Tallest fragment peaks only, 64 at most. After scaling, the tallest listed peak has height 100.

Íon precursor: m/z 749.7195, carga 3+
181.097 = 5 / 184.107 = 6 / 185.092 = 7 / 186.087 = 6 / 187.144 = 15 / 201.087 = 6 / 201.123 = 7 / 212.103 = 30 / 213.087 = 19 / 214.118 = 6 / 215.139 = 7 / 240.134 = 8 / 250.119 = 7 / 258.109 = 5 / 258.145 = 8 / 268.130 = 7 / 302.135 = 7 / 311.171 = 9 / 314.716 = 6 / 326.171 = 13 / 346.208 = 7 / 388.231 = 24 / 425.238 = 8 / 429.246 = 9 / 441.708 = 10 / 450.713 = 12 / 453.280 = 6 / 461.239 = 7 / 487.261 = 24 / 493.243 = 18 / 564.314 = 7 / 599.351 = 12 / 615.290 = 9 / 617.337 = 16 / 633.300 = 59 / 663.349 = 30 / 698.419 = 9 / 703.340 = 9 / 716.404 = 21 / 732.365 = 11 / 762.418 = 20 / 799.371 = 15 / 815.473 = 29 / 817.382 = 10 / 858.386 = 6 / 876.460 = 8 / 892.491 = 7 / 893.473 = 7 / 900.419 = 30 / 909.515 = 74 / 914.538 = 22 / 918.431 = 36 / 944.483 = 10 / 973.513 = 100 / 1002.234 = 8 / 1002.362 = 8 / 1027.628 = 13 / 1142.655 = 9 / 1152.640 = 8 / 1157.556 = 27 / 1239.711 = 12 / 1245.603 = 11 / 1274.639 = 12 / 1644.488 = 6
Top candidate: KNGAFDPSTIGSVPNVGLM[+15.9949]AQK
Reliability: 0.90
PTMs: oxidation on M19; Elemental formula: C97H159N27O32S; Calculated mass: 2246.1365 Da; Intensity explained: 65%; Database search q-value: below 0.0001; Source protein: Isocitrate dehydrogenase [NADP] (icd, Q8KFH5); Species: Chlorobaculum tepidum; Precursor neutral mass: 2246.137 Da; Order not fixed by the main ion series: K1-D6, P7-S8, I10-V13, G17-L18, A20-K22
Peaks accounted for: 184.11 = int(PN-CO) | 185.09 = int(PS) | 187.14 = int(TI-CO) | 212.10 = int(PN) | 213.09 = int(DP) | 214.12 = int(NV) | 215.14 = int(TI) | 258.15 = y2-NH3 | 311.17 = int(VPN) | 346.21 = y3 | 429.25 = y4-CH4SO | 450.71 = b9-H2O(2+) | 487.26 = y9(2+) | 493.24 = y4 | 599.35 = y6-CH4SO | 615.29 = b6-H2O | 633.30 = b6 | 663.35 = y6 | 698.42 = y7-CH4SO | 762.42 = y7 | 799.37 = b8-H2O | 817.38 = b8 | 876.46 = y8 | 900.42 = b9-H2O | 909.52 = y9-CH4SO | 918.43 = b9 | 973.51 = y9 | 1152.64 = y12-CH4SO | 1157.56 = b12-H2O | 1274.64 = b13
Looks chimeric with: SATPDLVVVGNAISR/2 at m/z 749.91, with 617.34 = y6 | 716.40 = y7 | 815.47 = y8 | 914.54 = y9 | 1027.63 = y10 | 1142.66 = y11 | 1239.71 = y12

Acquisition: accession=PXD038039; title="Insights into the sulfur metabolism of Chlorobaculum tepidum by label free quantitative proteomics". The sample under study is from Chlorobaculum tepidum TLS. Sample conditions: material: whole cell lysate; time: 40 hours post incubation. Digestion was done with trypsin. Spectra were acquired by HCD fragmentation.